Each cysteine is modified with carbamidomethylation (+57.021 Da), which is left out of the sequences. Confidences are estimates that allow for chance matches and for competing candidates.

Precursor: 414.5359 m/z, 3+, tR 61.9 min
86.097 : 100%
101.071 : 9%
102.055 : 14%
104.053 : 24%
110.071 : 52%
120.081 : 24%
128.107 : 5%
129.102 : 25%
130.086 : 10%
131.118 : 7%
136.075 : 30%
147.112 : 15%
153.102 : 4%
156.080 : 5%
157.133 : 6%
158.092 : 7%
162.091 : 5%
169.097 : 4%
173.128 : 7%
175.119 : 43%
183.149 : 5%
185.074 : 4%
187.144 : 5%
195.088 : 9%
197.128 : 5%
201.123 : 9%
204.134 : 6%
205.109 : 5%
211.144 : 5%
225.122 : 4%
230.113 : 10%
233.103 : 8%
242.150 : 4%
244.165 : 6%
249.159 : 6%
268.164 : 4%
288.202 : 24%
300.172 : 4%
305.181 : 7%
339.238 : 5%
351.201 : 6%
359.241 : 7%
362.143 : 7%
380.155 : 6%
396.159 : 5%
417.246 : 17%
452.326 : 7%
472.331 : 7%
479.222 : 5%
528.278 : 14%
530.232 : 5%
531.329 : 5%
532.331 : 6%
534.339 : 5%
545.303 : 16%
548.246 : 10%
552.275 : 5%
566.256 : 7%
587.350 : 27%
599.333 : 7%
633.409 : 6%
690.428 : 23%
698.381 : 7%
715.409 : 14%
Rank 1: [Acetyl]-AHEVSMQELR, 85%
PTMs: acetylation on the N-terminus
Elemental formula: C51H84N16O18S
Calculated mass: 1240.5870 Da
Precursor mass error: -0.9 ppm
Explained intensity: 48%
Backbone bonds with an ion: 7 of 9
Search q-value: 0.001
Species: Mus musculus
Measured neutral mass: 1240.586 Da
Residues whose order the peaks leave open: A1-E3
Assignments: 175.119 y1 +R, 288.202 y2 +L, 417.246 y3 +E, 545.303 y4 +Q, 380.155 b3 +[Acetyl]-AHE, 479.222 b4 +V, 566.256 b5 +S, 158.092 y1-NH3, 528.278 y4-NH3, 233.103 b2-H2O, 362.143 b3-H2O, 548.246 b5-H2O, 86.097 imm. L/I, 101.071 imm. Q, 102.055 imm. E, 104.053 imm. M, 110.071 imm. H

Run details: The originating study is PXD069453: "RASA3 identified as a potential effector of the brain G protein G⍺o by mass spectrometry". The material is from Mus musculus. Conditions of this sample: material: whole brain lysate immunoprecipitate; treatment: anti-Gαo IP, GTPγS; dose: 100 µM nucleotide; extract: gel plug in-gel tryptic digest. The peptides come from proteins digested with trypsin. Spectra from Q Exactive Plus.